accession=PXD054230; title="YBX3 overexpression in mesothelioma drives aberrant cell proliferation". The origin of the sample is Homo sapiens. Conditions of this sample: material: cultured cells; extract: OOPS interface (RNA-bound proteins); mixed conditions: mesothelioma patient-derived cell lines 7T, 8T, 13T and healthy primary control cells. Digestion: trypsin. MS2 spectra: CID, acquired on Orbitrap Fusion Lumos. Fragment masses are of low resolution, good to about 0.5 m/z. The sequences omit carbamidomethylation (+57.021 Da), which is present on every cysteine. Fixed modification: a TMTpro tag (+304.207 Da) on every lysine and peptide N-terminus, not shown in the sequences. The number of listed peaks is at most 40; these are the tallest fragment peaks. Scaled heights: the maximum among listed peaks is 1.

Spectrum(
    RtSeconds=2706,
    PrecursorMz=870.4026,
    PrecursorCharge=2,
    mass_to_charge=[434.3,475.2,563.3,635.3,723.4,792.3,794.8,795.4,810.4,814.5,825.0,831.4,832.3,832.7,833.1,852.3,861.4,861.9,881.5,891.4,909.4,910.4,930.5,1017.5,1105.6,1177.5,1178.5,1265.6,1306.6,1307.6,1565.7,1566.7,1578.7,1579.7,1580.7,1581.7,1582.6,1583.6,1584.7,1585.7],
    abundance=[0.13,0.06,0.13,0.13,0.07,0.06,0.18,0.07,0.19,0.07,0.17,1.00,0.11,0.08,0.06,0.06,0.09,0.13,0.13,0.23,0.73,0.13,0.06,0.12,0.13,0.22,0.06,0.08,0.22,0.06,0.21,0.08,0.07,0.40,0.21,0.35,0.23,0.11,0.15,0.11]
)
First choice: EECSVPVCGQDR
Estimated confidence: very high, 99%
Mods: only the fixed ones
Chemical formula: C63[13C]7H115N19[15N]2O26S2
Bond coverage: 8 of 11
Precursor neutral mass: 1738.791 Da
Residues the ladder does not order: P6-V7, G9-D11
Peak assignments:
  434.3 b1+
  475.2 y4+
  563.3 b2+
  635.3 y5+
  723.4 b3+
  792.3 b4-H2O+
  810.4 b4+
  814.5 y7-NH3+
  831.4 y7+
  832.3 y7+ isotope
  861.4 parent-H2O++
  881.5 a5+
  891.4 b5-H2O+
  909.4 b5+
  910.4 b5+ isotope
  930.5 y8+
  1017.5 y9+
  1105.6 b7+
  1177.5 y10+
  1178.5 y10+ isotope
  1265.6 b8+
  1306.6 y11+
  1307.6 y11+ isotope
  1565.7 b11+
  1566.7 b11+ isotope